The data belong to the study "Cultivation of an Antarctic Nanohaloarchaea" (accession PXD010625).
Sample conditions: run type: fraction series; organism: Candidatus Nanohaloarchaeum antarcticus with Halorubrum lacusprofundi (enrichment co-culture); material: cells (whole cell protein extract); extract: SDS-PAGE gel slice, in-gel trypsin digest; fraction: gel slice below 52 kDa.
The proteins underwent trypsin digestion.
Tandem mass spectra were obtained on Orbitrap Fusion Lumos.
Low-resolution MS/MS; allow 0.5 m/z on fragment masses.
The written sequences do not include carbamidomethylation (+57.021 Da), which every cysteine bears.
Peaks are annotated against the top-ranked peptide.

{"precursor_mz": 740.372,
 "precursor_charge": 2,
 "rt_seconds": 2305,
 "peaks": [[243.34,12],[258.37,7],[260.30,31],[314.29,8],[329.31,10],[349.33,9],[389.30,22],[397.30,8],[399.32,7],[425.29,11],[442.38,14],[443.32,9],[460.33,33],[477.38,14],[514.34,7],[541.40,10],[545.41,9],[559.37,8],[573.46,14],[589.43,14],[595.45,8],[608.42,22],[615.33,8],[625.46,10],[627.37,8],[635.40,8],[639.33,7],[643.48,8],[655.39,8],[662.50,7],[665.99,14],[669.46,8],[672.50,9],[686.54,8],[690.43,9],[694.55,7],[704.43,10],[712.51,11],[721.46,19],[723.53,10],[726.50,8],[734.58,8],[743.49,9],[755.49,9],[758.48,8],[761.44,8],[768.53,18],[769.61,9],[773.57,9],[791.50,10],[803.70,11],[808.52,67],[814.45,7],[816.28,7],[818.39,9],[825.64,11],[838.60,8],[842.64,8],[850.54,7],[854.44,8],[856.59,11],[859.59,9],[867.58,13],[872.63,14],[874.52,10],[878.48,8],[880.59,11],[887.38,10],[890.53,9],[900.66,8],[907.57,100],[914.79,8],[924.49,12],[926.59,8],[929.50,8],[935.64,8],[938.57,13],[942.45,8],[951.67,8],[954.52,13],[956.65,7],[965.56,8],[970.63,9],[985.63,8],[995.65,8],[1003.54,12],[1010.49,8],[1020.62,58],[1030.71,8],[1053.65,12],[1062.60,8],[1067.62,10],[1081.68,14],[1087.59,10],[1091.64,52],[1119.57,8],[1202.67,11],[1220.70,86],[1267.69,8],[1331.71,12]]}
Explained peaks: 349.33 y3 +MAK; 477.38 y4 +Q; 608.42 y5 +M; 721.46 y6 +L; 808.52 y7 +S; 907.57 y8 +V; 1020.62 y9 +I; 1091.64 y10 +A; 1220.70 y11 +E; 260.30 b2 +MQ; 389.30 b3 +E; 460.33 b4 +A; 573.46 b5 +I; 672.50 b6 +V; 872.63 b8 +SL; 1003.54 b9 +M; 704.43 y6-NH3; 791.50 y7-NH3; 890.53 y8-NH3; 442.38 b4-H2O; 655.39 b6-NH3; 985.63 b9-H2O; 545.41 a5
Peptide: MQEAIVSLMQMAK [0.99]
Modifications: none
Calculated mass: 1478.7295 Da
Intensity explained: 47%
Order taken from the database: M1-Q2, M11-K13